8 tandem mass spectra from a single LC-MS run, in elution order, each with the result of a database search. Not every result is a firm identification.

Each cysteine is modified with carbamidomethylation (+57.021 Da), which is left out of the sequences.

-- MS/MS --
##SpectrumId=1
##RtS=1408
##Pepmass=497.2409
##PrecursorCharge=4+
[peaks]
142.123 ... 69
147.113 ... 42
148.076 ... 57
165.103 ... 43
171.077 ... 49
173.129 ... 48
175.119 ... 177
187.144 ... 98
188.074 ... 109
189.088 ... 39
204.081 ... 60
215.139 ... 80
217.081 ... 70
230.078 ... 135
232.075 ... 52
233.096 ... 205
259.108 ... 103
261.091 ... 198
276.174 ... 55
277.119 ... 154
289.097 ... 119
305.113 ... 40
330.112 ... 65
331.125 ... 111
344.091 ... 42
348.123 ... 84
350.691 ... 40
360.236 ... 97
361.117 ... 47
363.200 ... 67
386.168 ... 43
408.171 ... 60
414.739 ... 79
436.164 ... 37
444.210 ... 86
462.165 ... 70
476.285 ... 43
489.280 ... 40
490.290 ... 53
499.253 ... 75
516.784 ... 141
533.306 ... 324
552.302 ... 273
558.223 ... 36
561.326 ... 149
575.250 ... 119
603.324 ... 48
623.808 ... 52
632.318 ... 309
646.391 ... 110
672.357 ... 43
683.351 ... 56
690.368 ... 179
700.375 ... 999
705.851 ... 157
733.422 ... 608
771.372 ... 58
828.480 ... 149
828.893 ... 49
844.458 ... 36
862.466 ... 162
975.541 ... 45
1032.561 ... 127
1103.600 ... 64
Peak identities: y1 = 175.119; a2 = 187.144; internal-TD-28 = 189.088; internal-CA-28 = 204.081; b2 = 215.139; internal-TD = 217.081; internal-DN = 230.078; internal-CA = 232.075; internal-FK = 276.174; internal-CAG = 289.097; internal-TDN = 331.125; y6(2+) = 350.691; y3 = 360.236; internal-DNM = 361.117; y7(2+) = 414.739; internal-FCAG = 436.164; b4 = 444.210; internal-TDNM = 462.165; y4 = 489.280; y9(2+) = 516.784; y10(2+) = 552.302; b5-17 = 558.223; b5 = 575.250; y5 = 603.324; y11-17(2+) = 623.808; y11(2+) = 632.318; y6-17 = 683.351; y6 = 700.375; y12(2+) = 705.851; y13(2+) = 771.372; y8 = 975.541; y9 = 1032.561; y10 = 1103.600
Assignment: ITDNMFCAGFKPNEGKR at M+1 - confident
Modified residues: only the fixed ones; Formula: C85H133N25O26S2; Calculated monoisotopic mass: 1983.9295 Da

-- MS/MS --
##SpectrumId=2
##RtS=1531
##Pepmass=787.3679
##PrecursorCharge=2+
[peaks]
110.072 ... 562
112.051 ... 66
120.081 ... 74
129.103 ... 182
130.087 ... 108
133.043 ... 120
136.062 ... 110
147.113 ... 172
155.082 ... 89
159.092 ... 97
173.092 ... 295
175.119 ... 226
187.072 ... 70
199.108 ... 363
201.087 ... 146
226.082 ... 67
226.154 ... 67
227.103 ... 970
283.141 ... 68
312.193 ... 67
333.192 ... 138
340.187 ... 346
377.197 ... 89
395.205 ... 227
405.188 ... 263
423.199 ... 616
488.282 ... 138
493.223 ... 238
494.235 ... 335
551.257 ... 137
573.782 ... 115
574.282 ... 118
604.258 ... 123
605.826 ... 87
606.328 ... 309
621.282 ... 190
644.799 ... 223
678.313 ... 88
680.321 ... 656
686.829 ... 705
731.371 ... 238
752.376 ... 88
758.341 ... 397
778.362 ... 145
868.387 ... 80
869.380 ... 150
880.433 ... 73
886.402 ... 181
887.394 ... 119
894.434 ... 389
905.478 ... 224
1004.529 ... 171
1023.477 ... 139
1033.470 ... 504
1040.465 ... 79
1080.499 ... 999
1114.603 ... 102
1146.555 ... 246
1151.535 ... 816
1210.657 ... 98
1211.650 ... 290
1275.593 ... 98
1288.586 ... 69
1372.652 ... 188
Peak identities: immonium H = 110.072; y1 = 175.119; b2 = 199.108; a4 = 395.205; b4-18 = 405.188; b4 = 423.199; y4 = 488.282; b5 = 494.235; b6 = 551.257; y12(2+) = 644.799; y7 = 731.371; precursor-18(2+) = 778.362; y8 = 894.434; y9 = 1023.477; y10 = 1080.499; y11 = 1151.535; y12 = 1288.586
Assignment: (fo)-IGSHAGEYGGEALER - leaning; or IGS(fo)HAGEYGGEALER - doubtful
Too few site-determining ions to place the modification firmly.
Another precursor seems to contribute: AEPEIFQHQCWK/2 at m/z 786.87, with y1 = 147.113; b2 = 201.087; y2 = 333.192; y3 = 493.223; y4 = 621.282; y5 = 758.341; y6 = 886.402; y7 = 1033.470; y8 = 1146.555; y9 = 1275.593; y10 = 1372.652

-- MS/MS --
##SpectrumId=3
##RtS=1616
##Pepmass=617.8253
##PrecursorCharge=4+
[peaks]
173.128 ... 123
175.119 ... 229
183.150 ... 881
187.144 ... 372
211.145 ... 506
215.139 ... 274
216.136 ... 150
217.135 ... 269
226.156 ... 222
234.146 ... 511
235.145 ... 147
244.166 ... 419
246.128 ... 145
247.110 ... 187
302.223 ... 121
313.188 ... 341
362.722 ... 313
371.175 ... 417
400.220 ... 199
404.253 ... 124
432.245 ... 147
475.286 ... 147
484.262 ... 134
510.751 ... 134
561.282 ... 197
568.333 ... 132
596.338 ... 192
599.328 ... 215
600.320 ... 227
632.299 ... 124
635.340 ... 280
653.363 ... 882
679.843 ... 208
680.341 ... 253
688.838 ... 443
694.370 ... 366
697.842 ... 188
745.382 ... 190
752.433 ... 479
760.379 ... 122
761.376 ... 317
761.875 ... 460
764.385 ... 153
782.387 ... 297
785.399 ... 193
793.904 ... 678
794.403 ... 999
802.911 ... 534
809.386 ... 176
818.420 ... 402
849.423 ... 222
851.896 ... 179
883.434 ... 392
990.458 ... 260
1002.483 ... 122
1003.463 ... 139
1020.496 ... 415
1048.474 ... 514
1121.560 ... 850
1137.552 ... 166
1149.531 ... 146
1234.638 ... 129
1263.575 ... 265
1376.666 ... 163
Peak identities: y2-18 = 216.136; y2 = 234.146; b3 = 313.188; b4 = 400.220; y4 = 404.253; y5 = 475.286; y9(2+) = 510.751; b6 = 596.338; y11(2+) = 632.299; b7 = 653.363; y12(2+) = 688.838; y13(2+) = 745.382; b8 = 752.433; y7-18 = 764.385; y7 = 782.387; y14-17(2+) = 785.399; y14(2+) = 793.904; y14(2+) 13C = 794.403; y15-17(2+) = 849.423; y8 = 883.434; y9-18 = 1002.483; y9-17 = 1003.463; y9 = 1020.496; y10 = 1149.531; y11 = 1263.575; y12 = 1376.666
Assignment: SPKSPVGVQPILNEHTFCAGLSK at M+2 - tentative; or SPKSPVGVQ(deam)PILNEHTFCAGLSK at M+1 - doubtful
Either deamidation, or the instrument picked a heavier isotope.

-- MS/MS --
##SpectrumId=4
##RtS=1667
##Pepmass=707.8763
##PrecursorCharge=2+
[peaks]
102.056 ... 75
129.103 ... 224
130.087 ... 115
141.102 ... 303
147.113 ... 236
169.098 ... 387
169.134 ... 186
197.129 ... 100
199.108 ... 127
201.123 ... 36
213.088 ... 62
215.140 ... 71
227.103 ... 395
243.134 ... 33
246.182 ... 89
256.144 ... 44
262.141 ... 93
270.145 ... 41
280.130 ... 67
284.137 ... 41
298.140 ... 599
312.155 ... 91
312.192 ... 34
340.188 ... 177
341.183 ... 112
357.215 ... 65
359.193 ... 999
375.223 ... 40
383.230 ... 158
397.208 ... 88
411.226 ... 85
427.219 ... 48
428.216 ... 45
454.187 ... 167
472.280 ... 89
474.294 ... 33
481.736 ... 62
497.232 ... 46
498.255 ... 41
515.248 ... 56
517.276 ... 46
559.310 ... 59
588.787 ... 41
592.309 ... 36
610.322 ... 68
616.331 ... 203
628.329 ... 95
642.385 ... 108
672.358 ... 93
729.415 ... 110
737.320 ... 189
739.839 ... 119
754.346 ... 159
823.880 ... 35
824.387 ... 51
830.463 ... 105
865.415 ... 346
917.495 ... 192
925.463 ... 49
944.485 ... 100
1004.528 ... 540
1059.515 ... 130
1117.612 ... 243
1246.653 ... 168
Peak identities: immonium E = 102.056; y1-18 = 129.103; y1-17 = 130.087; a2 = 141.102; y1 = 147.113; b2 = 169.098; internal-TL-18 = 197.129; internal-PE-28 = 199.108; internal-IS = 201.123; internal-PD = 213.088; internal-TL = 215.140; internal-PE = 227.103; internal-EI = 243.134; y2 = 262.141; a3 = 270.145; b3-18 = 280.130; b3 = 298.140; internal-PEI = 340.188; y3-18 = 341.183; y3 = 359.193; a4 = 383.230; b4 = 411.226; internal-PEIS = 427.219; y4 = 472.280; b5 = 498.255; y5 = 559.310; y6 = 616.331; y13(2+) = 672.358; y7 = 729.415; y8 = 830.463; y9 = 917.495; b10-18 = 925.463; y10 = 1004.528; y11 = 1117.612; y12 = 1246.653
Assignment: APEISSTLGSIPDK - confident
Modified residues: none; Formula: C61H103N15O23; Calculated monoisotopic mass: 1413.7351 Da

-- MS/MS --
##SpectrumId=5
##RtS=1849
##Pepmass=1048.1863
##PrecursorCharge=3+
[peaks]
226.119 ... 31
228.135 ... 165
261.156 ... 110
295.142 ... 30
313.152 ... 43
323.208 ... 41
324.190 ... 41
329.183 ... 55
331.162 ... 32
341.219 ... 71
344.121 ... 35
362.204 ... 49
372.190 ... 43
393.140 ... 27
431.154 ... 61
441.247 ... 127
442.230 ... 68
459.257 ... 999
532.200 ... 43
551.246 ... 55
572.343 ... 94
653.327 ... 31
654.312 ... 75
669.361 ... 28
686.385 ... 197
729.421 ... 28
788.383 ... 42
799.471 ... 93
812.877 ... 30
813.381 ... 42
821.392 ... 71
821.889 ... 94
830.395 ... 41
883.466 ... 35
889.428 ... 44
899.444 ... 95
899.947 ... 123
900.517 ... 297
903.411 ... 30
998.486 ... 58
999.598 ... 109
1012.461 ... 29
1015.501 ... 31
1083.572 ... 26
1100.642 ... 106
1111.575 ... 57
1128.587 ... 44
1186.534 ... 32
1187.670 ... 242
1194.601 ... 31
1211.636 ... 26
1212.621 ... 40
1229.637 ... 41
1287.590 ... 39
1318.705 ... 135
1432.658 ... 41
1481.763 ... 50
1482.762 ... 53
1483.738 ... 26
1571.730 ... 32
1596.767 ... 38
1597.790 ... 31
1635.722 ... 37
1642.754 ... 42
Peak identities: b2 = 228.135; y2 = 261.156; internal-PTN-18 = 295.142; internal-PTN = 313.152; b3-18 = 323.208; b3-17 = 324.190; internal-TIN = 329.183; b3 = 341.219; internal-NND = 344.121; y3 = 362.204; internal-NEK = 372.190; internal-NDY = 393.140; internal-SNND = 431.154; y4-18 = 441.247; y4-17 = 442.230; y4 = 459.257; y5 = 572.343; b6-18 = 653.327; b6-17 = 654.312; y6-17 = 669.361; y6 = 686.385; y7 = 799.471; b15-18(2+) = 821.392; b15-17(2+) = 821.889; b15(2+) = 830.395; b8-17 = 883.466; y8 = 900.517; b16-17(2+) = 903.411; b9-17 = 998.486; y9 = 999.598; b18-17(2+) = 1012.461; b9 = 1015.501; y10 = 1100.642; b10-17 = 1111.575; b10 = 1128.587; y11 = 1187.670; b11-18 = 1211.636; b11-17 = 1212.621; b11 = 1229.637; y12 = 1318.705; y13 = 1481.763; y13 13C = 1482.762; b15-17 = 1642.754
Assignment: QVLSNEKTDLTSNNDYMSTVTINIPTNK at M+2 - fairly confident
Modified residues: none; Formula: C132H218N36O50S; Calculated monoisotopic mass: 3139.5343 Da

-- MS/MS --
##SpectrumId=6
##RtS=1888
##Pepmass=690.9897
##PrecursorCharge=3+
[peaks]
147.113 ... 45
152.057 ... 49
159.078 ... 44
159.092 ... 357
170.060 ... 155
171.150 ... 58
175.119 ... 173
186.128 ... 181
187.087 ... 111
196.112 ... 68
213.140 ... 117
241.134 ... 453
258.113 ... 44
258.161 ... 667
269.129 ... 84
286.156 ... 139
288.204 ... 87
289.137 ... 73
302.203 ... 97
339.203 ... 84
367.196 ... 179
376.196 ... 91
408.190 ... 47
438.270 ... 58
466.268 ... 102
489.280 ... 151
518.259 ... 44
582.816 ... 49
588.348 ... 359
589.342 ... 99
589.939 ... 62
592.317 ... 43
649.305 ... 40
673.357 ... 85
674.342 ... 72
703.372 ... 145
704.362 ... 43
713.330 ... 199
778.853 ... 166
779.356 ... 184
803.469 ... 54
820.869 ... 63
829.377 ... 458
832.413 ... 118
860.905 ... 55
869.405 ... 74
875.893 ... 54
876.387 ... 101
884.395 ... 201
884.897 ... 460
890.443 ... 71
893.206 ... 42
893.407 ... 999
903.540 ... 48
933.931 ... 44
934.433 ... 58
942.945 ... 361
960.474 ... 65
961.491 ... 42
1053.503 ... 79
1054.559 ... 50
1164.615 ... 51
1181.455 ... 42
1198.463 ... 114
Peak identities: immonium W = 159.092; y1 = 175.119; a2 = 258.161; b2 = 286.156; y3 = 376.196; y4 = 489.280; y5 = 588.348; y6 = 703.372; y12(2+) = 713.330; y13(2+) = 778.853; y13(2+) 13C = 779.356; y14-17(2+) = 820.869; y14(2+) = 829.377; y7 = 832.413; y15-18(2+) = 884.395; y15-17(2+) = 884.897; y15(2+) = 893.407; y16-18(2+) = 933.931; y16-17(2+) = 934.433; y16(2+) = 942.945; y8 = 960.474
Assignment: WVQTMSEQVQEDVLSNR and a sodium ion in place of a proton (+21.982 Da), position not fixed by the fragments - fairly confident

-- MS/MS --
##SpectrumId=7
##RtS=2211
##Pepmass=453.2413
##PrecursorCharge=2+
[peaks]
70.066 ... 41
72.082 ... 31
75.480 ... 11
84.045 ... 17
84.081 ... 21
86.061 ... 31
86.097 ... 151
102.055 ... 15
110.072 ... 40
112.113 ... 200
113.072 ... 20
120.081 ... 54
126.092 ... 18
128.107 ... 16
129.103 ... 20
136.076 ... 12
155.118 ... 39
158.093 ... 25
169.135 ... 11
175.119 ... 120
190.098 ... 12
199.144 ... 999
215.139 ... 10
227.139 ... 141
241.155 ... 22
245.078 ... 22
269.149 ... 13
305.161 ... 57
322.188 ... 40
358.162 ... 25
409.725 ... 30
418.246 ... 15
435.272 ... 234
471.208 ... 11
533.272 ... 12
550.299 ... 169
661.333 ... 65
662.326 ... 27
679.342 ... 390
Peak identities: immonium E-18 = 84.045; a1 = 86.061; immonium L/I = 86.097; immonium E = 102.055; immonium F = 120.081; y1-17 = 158.093; y1 = 175.119; a2 = 199.144; b2 = 227.139; internal-ED = 245.078; y2-17 = 305.161; y2 = 322.188; internal-LED = 358.162; y3-17 = 418.246; y3 = 435.272; b4 = 471.208; y4-17 = 533.272; y4 = 550.299; y5-18 = 661.333; y5 = 679.342
Assignment: (+26)-SLEDLFR - leaning

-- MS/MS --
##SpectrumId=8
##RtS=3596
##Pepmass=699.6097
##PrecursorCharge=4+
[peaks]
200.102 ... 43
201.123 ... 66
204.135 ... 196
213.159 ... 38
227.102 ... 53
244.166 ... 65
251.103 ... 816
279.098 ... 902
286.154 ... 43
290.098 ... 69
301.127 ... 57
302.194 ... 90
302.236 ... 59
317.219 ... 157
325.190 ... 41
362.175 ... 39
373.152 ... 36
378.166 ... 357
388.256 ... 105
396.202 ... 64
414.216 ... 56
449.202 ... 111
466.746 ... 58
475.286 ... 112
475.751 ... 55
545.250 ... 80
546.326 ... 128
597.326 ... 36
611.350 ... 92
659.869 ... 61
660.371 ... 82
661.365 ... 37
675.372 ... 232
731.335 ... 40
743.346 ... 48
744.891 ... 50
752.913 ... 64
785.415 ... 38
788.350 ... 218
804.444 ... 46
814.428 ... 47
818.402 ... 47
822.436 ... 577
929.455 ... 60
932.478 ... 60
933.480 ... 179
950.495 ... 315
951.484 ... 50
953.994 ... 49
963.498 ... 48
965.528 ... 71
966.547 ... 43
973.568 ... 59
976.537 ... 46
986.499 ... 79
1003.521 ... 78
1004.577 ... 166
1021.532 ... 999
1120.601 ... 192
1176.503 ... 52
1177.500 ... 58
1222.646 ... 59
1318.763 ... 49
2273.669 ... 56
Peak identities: y2 = 204.135; b2 = 301.127; y3 = 317.219; b3-18 = 396.202; b3 = 414.216; b4 = 545.250; y12(2+) = 659.869; y12(2+) 13C = 660.371; b5 = 731.335; y13(2+) = 752.913; b6 = 788.350; y17(2+) = 953.994; y18(2+) = 1003.521; y9 = 1004.577; b10 = 1176.503; b10 13C = 1177.500
Assignment: HYLMWGVSSDLWGEKPNISYIIGK at M+2 - confident
Modified residues: none; Formula: C131H193N31O35S; Calculated monoisotopic mass: 2792.3996 Da

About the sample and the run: The sample under study is from Ursus arctos arctos. Sample conditions: material: blood plasma (EDTA); extract: 50K MWCO filter permeate. Peptides were generated by digestion with trypsin. For these measurements the instrument was Q Exactive HF and fragmentation was done by HCD.